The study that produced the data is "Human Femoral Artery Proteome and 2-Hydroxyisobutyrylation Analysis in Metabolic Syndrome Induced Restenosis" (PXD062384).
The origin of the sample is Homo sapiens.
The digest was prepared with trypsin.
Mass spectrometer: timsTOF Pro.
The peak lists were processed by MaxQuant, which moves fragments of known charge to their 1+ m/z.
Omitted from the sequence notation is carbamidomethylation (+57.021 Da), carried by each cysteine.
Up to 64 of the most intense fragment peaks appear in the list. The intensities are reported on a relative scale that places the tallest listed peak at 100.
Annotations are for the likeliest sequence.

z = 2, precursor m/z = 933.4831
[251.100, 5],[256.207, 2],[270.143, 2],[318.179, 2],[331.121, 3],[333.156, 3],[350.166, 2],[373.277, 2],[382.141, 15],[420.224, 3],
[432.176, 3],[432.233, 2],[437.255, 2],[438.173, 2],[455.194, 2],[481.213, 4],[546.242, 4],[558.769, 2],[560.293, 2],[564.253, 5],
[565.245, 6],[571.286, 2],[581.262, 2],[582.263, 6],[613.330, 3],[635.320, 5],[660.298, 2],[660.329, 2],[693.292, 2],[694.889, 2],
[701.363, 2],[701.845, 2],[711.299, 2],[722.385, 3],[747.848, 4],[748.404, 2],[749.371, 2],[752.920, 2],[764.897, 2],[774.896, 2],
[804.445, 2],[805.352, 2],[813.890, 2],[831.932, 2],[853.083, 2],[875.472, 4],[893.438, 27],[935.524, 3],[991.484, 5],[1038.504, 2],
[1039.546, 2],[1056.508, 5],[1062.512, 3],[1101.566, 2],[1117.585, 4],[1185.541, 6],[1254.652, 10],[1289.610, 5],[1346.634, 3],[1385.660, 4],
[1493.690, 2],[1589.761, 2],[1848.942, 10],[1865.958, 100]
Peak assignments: 373.277 is y3; 804.445 is y7; 875.472 is y8; 1117.585 is y10; 1254.652 is y11; 701.363 is y12++; 774.896 is y13++; 318.179 is b3; 749.371 is b6; 991.484 is b8; 1062.512 is b9; 1493.690 is b13; 1346.634 is b12-H2O; 1589.761 is b14-NH3; 1865.958 is prec
Interpretation: GFLFFHNQATSNEIIK, highly likely, 90%
Elemental formula: C87H128N22O24 | Calculated monoisotopic mass: 1864.9472 Da | Matched intensity: 44% | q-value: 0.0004 | From protein: Olfactomedin-like protein 1 (OLFML1, Q6UWY5) | Species: Homo sapiens | Observed mass: 1864.952 Da